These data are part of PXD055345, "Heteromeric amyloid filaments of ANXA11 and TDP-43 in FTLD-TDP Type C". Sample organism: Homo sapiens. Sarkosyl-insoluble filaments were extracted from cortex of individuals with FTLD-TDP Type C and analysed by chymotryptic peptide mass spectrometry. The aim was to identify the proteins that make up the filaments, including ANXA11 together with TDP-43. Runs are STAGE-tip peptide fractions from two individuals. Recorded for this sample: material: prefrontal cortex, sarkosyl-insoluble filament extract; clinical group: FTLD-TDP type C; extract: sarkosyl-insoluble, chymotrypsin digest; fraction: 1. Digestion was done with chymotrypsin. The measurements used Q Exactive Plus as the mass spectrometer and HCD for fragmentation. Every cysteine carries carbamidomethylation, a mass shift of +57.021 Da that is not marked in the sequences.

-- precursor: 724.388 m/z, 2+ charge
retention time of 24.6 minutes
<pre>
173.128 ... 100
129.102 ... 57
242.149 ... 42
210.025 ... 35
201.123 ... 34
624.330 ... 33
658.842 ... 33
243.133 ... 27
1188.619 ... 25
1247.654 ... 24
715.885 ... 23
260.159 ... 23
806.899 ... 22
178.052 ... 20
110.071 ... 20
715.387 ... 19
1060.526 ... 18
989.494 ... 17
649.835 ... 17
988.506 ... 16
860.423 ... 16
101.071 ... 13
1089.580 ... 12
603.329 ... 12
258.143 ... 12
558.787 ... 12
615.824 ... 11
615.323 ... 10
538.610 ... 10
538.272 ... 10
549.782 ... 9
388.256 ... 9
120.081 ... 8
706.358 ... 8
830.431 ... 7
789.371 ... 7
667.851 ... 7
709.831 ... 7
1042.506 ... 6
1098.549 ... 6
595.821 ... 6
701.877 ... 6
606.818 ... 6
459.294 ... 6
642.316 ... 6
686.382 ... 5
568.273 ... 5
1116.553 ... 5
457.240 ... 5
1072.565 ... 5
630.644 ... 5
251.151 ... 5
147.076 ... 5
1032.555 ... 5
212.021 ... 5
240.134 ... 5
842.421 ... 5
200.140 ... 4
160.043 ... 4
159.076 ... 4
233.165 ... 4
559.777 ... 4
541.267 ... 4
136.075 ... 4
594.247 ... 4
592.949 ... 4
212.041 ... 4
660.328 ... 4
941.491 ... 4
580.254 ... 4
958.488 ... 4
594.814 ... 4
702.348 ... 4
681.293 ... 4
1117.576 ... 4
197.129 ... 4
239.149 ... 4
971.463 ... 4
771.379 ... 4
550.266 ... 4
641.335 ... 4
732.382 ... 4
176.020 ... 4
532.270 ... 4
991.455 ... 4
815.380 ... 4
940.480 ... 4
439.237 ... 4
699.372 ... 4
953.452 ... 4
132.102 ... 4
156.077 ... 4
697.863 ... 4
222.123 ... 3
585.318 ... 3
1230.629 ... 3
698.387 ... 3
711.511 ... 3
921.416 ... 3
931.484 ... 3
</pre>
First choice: SIGTGSTKQEAKQL
Est. probability: 99%
Modified residues: none; Molecular formula: C60H106N18O23; Theoretical neutral mass: 1446.7678 Da; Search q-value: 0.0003; Protein match: Interferon-induced, double-stranded RNA-activated protein kinase (EIF2AK2, P19525); Neutral mass: 1446.761 Da
Marked peaks:
173.13: a2
242.15: y2-H2O
201.12: b2
624.33: y12²⁺
658.84: b13²⁺
243.13: y2-NH3
1188.62: b12
1247.65: y12
715.89: parent-NH3²⁺
260.16: y2
715.39: parent-H2O²⁺
1060.53: b11
989.49: b10
649.84: b13-H2O²⁺
101.07: imm. Q
1089.58: y10
258.14: b3
615.82: y12-NH3²⁺
615.32: y12-H2O²⁺
388.26: y3
1042.51: b11-H2O
595.82: y11²⁺
459.29: y4
457.24: int KQEA
1072.57: y10-NH3
1032.56: y9
240.13: b3-H2O
842.42: b9-H2O
200.14: int AK
159.08: int GT
594.81: b12²⁺
971.46: b10-H2O
732.38: b8
699.37: y6-NH3
132.10: y1
1230.63: y12-NH3
698.39: y6-H2O